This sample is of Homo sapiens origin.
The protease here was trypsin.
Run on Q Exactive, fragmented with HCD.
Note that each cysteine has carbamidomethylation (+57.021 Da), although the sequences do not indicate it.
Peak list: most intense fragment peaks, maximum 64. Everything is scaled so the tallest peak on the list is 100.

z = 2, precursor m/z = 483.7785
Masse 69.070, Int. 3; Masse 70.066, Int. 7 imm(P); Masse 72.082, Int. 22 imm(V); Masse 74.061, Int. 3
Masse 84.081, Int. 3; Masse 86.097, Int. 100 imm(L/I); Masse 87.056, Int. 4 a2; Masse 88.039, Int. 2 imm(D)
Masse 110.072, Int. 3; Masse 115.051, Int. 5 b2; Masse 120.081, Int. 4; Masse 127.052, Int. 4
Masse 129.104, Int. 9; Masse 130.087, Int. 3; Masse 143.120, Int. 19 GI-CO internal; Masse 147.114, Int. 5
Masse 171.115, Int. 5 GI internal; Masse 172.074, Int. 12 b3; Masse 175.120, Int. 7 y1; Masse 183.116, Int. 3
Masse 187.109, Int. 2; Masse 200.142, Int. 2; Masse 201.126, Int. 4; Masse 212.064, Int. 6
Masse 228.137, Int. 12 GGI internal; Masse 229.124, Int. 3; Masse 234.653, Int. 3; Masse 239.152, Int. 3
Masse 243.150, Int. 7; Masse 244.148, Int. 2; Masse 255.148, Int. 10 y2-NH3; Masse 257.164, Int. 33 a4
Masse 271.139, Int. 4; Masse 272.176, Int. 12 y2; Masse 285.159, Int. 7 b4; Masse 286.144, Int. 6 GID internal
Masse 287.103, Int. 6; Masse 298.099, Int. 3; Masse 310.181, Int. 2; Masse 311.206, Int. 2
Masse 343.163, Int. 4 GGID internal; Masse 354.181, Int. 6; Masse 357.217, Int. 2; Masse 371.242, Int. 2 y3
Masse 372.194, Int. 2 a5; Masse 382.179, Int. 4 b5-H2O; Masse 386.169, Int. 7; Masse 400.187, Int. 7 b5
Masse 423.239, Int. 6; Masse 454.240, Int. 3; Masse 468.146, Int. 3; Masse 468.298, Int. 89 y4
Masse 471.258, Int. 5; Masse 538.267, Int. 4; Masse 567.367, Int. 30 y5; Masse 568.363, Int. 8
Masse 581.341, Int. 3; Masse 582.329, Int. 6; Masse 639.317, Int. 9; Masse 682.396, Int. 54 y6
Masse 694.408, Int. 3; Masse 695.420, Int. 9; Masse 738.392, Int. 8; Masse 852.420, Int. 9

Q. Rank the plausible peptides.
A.
- GGGIDVPVPR | high